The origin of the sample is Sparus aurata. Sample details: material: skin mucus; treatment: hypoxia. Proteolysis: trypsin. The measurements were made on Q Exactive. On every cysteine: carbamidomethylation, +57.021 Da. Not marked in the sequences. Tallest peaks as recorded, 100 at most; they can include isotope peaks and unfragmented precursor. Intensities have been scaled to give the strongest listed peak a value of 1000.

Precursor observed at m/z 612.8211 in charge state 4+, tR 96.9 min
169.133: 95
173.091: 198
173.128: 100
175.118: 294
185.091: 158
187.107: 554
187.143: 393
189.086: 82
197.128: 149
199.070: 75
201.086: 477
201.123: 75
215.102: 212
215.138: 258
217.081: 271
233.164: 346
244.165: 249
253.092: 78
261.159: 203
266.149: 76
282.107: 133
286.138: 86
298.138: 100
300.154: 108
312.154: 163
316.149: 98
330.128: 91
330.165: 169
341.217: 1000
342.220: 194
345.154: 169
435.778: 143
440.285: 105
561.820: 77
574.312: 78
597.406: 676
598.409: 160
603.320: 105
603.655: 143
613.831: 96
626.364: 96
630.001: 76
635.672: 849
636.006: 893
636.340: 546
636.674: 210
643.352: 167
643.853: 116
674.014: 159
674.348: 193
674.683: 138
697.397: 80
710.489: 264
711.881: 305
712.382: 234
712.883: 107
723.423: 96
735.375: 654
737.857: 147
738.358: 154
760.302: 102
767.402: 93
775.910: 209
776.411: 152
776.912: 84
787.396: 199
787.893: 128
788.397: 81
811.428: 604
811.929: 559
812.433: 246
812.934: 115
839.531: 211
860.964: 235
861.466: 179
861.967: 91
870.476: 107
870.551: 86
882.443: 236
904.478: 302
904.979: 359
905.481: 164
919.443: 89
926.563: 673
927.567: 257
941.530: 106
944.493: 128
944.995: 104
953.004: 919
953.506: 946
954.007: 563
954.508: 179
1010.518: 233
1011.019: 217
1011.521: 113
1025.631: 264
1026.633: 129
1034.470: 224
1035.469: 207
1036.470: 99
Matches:
  LTDVDPSVAQHYHDILLEARR - 0.99
Mods: none; Elemental formula: C107H170N32O34; Precursor mass error: -0.2 ppm; Matched intensity: 55%; Bond coverage: 14 of 20; From protein: IQ motif containing GTPase activating protein 1 (IQGAP1, A0A671W2W0); Residues: 661-681; Taxon: Sparus aurata; Measured neutral mass: 2447.255 Da; Residues whose order the peaks leave open: L1-T2, H13-D14, E18-R20
Labelled peaks: 175.118 is y1 | 266.149 is y4(2+) | 870.551 is y7 | 435.778 is y7(2+) | 561.820 is y9(2+) | 643.352 is y10(2+) | 711.881 is y11(2+) | 775.910 is y12(2+) | 811.428 is y13(2+) | 860.964 is y14(2+) | 574.312 is y14(3+) | 904.478 is y15(2+) | 603.320 is y15(3+) | 953.004 is y16(2+) | 635.672 is y16(3+) | 1010.518 is y17(2+) | 674.014 is y17(3+) | 215.138 is b2 | 330.165 is b3 | 767.402 is y12-NH3(2+) | 944.493 is y16-NH3(2+) | 197.128 is b2-H2O | 312.154 is b3-H2O | 187.143 is a2 | 298.138 is TDV-H2O internal | 316.149 is TDV internal | 330.128 is DVD internal | 603.655 is y15(3+)+i | 636.006 is y16(3+)+i | 636.340 is y16(3+)+2i | 636.674 is y16(3+)+3i | 643.853 is y10(2+)+i | 674.348 is y17(3+)+i | 674.683 is y17(3+)+2i | 712.382 is y11(2+)+i | 712.883 is y11(2+)+2i | 776.411 is y12(2+)+i | 776.912 is y12(2+)+2i | 811.929 is y13(2+)+i | 812.433 is y13(2+)+2i | 812.934 is y13(2+)+3i | 861.466 is y14(2+)+i | 861.967 is y14(2+)+2i | 904.979 is y15(2+)+i | 905.481 is y15(2+)+2i | 944.995 is y16-NH3(2+)+i | 953.506 is y16(2+)+i | 954.007 is y16(2+)+2i | 954.508 is y16(2+)+3i | 1011.019 is y17(2+)+i | 1011.521 is y17(2+)+2i
Apparently also in the isolation window: AEVSELPVIIR (2+), giving 201.086 is b2 | 300.154 is b3 | 597.406 is y5 | 710.489 is y6 | 839.531 is y7 | 926.563 is y8 | 1025.631 is y9